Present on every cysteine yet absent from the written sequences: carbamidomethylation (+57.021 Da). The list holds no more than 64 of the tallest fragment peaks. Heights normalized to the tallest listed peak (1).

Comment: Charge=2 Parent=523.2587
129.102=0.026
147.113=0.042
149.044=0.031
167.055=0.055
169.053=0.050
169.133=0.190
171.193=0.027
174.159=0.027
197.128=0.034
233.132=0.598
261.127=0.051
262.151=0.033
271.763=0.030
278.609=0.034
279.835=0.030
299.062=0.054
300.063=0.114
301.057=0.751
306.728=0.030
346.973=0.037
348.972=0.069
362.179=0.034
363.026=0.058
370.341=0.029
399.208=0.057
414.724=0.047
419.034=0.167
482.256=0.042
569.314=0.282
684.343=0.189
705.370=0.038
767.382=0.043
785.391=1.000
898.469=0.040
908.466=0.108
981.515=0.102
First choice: M[Oxidation]ITN[Deamidated]GIHSR
Estimated confidence: near certain
Other candidates: nothing close
PTMs: oxidation on M1 and deamidation on N4 | Molecular formula: C42H72N14O15S | Monoisotopic mass: 1044.5022 Da | Precursor error: +0.6 ppm | Precursor neutral mass: 1044.503 Da | Order not fixed by the main ion series: G5-I6, S8-R9
Fragment matches: 262.151 is y2; 399.208 is y3; 569.314 is y5; 684.343 is y6; 785.391 is y7; 898.469 is y8; 261.127 is b2; 362.179 is b3; 767.382 is y7-H2O; 197.128 is b2-CH4SO; 233.132 is a2

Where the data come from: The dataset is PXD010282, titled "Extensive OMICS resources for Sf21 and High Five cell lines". Species in the dataset: Spodoptera frugiperda and Trichoplusia ni. Sample conditions: strain: High Five; material: cells; extract: tryptic peptides, high pH reversed-phase prefractionated; method: MaxQuant Andromeda peak list, HCD FTMS. Enzyme used for proteolysis: trypsin. Where isotope peaks gave a fragment's charge, it was converted to its singly charged m/z.